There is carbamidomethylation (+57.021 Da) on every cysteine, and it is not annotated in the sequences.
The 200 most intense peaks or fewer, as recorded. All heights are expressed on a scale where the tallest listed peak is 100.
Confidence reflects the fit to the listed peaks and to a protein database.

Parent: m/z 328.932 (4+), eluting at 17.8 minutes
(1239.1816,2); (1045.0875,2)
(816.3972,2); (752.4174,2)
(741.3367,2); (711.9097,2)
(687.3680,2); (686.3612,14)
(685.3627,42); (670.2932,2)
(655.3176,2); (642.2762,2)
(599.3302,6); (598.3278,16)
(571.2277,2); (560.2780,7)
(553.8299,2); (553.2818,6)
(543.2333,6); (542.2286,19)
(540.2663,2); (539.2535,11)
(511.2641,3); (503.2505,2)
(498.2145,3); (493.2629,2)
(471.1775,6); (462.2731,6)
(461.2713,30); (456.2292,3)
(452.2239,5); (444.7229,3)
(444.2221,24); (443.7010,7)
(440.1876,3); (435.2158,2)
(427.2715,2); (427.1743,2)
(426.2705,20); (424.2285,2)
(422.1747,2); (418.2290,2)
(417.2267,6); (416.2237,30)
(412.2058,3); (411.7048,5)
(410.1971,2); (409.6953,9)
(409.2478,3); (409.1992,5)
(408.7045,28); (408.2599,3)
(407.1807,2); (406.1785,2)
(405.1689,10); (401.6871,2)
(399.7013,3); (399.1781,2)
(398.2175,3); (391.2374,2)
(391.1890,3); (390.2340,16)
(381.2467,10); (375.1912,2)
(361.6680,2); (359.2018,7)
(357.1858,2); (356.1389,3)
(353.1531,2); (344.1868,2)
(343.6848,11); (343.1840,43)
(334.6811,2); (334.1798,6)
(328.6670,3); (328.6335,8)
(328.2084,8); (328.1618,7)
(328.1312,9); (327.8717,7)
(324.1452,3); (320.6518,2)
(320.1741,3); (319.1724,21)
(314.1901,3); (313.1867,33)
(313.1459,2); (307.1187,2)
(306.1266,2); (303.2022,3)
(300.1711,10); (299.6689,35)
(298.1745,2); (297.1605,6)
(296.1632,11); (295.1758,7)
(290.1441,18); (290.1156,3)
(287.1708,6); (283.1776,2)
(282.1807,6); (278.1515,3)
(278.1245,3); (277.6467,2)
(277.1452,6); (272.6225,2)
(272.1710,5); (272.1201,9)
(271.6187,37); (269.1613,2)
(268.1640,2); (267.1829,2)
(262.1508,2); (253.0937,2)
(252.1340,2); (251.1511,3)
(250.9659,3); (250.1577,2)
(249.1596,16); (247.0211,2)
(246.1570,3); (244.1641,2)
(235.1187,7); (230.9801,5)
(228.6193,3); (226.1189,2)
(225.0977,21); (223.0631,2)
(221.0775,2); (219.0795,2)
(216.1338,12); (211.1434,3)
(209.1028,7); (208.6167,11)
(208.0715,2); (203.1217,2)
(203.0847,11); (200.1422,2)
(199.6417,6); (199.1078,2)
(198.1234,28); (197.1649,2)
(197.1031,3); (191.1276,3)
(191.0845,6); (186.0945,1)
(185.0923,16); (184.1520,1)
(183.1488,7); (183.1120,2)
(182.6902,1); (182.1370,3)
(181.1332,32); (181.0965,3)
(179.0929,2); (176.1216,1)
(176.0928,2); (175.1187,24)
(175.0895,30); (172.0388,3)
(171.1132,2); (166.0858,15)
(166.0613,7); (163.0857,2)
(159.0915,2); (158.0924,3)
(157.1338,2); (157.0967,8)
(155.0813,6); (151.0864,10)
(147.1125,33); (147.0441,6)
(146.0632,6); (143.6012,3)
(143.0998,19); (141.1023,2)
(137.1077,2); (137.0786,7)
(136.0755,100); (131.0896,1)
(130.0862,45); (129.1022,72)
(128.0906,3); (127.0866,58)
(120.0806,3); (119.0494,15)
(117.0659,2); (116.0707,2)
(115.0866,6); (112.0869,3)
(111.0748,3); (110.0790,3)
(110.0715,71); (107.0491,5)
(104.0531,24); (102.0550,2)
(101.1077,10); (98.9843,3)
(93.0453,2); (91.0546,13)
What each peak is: y1+ +K 147.1125, y3+ +GV 303.2022, y4+ +S 390.2340, y5+ +A 461.2713, y6+ +H 598.3278, y6++ 299.6689, y7+ +S 685.3627, y7++ 343.1840, y8+ +M 816.3972, y8++ 408.7045, y9++ +A 444.2221, y10+++ +L 334.1798, b2+ +KS 216.1338, b3+ +P 313.1867, b3++ 157.0967, b4+ +L 426.2705, b5++ +A 249.1596, y1-H2O+ 129.1022, y1-NH3+ 130.0862, y8-H2O++ 399.7013, y9-H2O++ 435.2158, b2-H2O+ 198.1234, b2-NH3+ 199.1078, b3-H2O+ 295.1758, b3-NH3+ 296.1632, b4-H2O+ 408.2599, b4-NH3+ 409.2478, a1+ 101.1077, internal AM-CO 175.0895, internal PL-CO 183.1488, internal SP 185.0923, internal MS-CO 191.0845, internal SH-CO 197.1031, internal AM 203.0847, internal HA 209.1028, internal PL 211.1434, internal MS 219.0795, internal SH 225.0977, internal PLA 282.1807, internal AMS 290.1156, internal SPL 298.1745, internal HASG 353.1531, internal MSH 356.1389, internal AMSH 427.1743, Imm-M 104.0531, Imm-H 110.0715, Imm-H 13C 111.0748, y1-NH3+ 13C 131.0896, internal AM-CO 13C 176.0928, internal PL-CO 13C 184.1520, internal SP 13C 186.0945, y6++ 13C 300.1711, b3+ 13C 314.1901, y7++ 13C 343.6848, y7++ 13C2 344.1868, y4+ 13C 391.2374, b4+ 13C 427.2715, y9++ 13C 444.7229, y5+ 13C 462.2731, y6+ 13C 599.3302, y7+ 13C 686.3612, y7+ 13C2 687.3680
Call: KSPLAMSHASGVK
P(correct): 0.99
Mods: none
Elemental formula: C56H97N17O17S
Calculated mass: 1311.6969 Da
Order taken from the database: K1-S2, G11-V12

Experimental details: Origin (species): Homo sapiens. Sample conditions: method: label-free. Proteins were subjected to digestion with trypsin. The experiment used HCD for fragmentation.